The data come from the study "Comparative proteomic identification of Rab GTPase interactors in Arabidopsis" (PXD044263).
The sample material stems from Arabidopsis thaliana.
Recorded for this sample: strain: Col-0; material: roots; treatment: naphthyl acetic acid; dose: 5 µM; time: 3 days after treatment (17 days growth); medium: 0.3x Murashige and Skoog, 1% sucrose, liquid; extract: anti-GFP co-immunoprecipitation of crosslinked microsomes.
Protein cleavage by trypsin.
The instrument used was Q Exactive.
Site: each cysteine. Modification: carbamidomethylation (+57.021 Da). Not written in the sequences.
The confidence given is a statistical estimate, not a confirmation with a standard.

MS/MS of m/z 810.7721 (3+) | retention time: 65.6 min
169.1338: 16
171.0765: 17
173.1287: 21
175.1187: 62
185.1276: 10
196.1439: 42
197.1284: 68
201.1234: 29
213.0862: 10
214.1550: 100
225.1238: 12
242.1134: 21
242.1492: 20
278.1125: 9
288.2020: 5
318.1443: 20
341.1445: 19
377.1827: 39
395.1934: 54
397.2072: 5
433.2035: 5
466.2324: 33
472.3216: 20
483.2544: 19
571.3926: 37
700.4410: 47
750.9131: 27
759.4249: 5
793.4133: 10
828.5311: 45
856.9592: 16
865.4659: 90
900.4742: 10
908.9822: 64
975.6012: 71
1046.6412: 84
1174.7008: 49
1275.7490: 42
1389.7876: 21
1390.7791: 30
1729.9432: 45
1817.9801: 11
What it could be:
* QISTAISPDQNTQAFKEVAIIR (99%)
Explained intensity: 74% | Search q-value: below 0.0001
Annotated peaks: 173.1287 = int IS-CO, 175.1187 = y1+, 185.1276 = int AI, 201.1234 = int IS, 213.0862 = int PD, 214.1550 = a2+, 225.1238 = b2-NH3+, 242.1492 = b2+, 288.2020 = y2+, 341.1445 = int PDQ, 472.3216 = y4+, 483.2544 = b5-H2O+, 571.3926 = y5+, 700.4410 = y6+, 750.9131 = y13-NH3++, 759.4249 = y13++, 828.5311 = y7+, 856.9592 = y15-NH3++, 865.4659 = y15++, 900.4742 = y16-NH3++, 908.9822 = y16++, 975.6012 = y8+, 1046.6412 = y9+, 1174.7008 = y10+, 1275.7490 = y11+, 1389.7876 = y12+, 1390.7791 = y12+ M+1, 1729.9432 = y15+